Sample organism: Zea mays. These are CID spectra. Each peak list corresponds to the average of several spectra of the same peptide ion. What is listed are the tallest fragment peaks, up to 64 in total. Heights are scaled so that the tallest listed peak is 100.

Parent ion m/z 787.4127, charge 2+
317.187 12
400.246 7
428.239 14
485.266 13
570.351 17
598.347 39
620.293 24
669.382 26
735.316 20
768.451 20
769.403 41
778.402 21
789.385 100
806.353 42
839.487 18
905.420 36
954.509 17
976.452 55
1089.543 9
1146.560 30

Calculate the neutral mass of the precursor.
Computed: 1572.811 Da. Method: (m/z − 1.00728) × 2.

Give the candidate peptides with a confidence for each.
KADIGIAVADSTDAAR (prob. 99%)

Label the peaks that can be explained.
y3 at 317.187 | y6 at 620.293 | y7 at 735.316 | y8 at 806.353 | y9 at 905.420 | y10 at 976.452 | y11 at 1089.543 | y12 at 1146.560 | b4 at 428.239 | b5 at 485.266 | b6 at 598.347 | b7 at 669.382 | b8 at 768.451 | b9 at 839.487 | b10 at 954.509 | a4 at 400.246 | a6 at 570.351 | parent-H2O(2+) at 778.402

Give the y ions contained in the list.
y3, y6, y7, y8, y9, y10, y11 and y12.

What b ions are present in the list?
b4, b5, b6, b7, b8, b9 and b10.